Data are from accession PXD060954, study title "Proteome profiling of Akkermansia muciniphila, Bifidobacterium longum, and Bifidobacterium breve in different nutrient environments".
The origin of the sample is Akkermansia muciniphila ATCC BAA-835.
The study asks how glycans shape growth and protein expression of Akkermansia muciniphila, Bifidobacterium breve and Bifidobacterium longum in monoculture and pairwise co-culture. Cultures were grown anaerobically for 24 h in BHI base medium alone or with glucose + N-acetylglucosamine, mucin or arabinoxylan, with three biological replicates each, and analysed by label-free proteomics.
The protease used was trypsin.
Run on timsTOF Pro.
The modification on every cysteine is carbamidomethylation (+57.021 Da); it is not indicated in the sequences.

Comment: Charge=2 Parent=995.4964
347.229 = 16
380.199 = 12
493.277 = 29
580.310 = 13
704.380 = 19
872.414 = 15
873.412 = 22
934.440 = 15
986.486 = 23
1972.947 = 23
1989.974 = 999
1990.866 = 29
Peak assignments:
y(3) +TVK	347.229
y(9)	934.440
b(4)	493.277
b(5) +S	580.310
b(7) +YE	872.414
p-H2O^2	986.486
p	1989.974
Best hit: HELLSYEAIDN[Deamidated]GNSVTVK
Confidence: 0.45
Lower-ranked matches: HELLSYEAIDNGNSVTVK isolated at M+1 0.35; HELLSYEAIDNGN[Deamidated]SVTVK 0.10
Protein: beta-galactosidase (Amuc_0824, B2UQC2)
Protein positions: 864-881
Species: Akkermansia muciniphila